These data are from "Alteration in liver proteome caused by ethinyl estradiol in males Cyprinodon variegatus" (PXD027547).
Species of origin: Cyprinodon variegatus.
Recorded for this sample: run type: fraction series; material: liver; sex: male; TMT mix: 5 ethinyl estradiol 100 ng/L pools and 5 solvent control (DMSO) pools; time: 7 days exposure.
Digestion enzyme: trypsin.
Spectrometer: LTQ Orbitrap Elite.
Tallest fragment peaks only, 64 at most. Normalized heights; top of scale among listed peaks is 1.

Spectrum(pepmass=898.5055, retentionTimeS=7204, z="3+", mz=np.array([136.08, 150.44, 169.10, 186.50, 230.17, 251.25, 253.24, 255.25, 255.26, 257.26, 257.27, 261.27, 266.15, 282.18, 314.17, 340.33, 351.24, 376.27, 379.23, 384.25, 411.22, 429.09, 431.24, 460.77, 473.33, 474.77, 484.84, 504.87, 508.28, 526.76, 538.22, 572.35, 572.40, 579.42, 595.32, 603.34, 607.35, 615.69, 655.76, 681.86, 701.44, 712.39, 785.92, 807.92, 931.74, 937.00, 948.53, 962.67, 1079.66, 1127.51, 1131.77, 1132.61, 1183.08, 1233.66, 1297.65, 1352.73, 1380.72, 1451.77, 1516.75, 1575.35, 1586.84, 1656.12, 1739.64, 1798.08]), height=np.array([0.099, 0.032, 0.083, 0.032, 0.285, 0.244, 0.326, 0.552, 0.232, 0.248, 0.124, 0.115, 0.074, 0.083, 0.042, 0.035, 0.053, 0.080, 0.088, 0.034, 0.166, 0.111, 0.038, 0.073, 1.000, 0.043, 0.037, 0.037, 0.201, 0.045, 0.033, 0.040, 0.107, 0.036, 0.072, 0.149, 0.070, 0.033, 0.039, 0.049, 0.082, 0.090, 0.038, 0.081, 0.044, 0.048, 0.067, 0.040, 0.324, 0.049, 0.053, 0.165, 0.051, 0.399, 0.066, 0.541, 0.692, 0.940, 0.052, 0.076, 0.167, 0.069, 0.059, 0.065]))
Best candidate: [+229.1629]-SNC[+57.0215]K[+229.1629]PSTFAYPPALEVPK[+229.1629] 99%
Modifications: a TMT 6/10/11-plex tag on the N-terminus, carbamidomethylation on C3, a TMT 6/10/11-plex tag on K4 and a TMT 6/10/11-plex tag on K18
Calculated monoisotopic mass: 2692.4867 Da
Mass error: +3.0 ppm
Backbone bonds with an ion: 11 of 17
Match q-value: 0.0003
Protein: 26S proteasome non-ATPase regulatory subunit 1 (A0A3Q2E1T3)
Precursor neutral mass: 2692.495 Da
Annotation:
136.08 Y immonium
169.10 int(PA)
230.17 whole tag
266.15 int(PPA)
282.18 int(PAL)
314.17 int(ALE)
376.27 y(1)
379.23 int(PPAL)
411.22 int(PALE)
431.24 b(2)
473.33 y(2)
474.77 b(4) 2+
572.40 y(3)
607.35 int(PPALEV)
681.86 b(8)-H2O 2+
701.44 y(4)
807.92 b(10) 2+
948.53 b(4)
1079.66 y(8)
1132.61 b(6)
1233.66 b(7)
1352.73 a(8)
1380.72 b(8)
1451.77 b(9)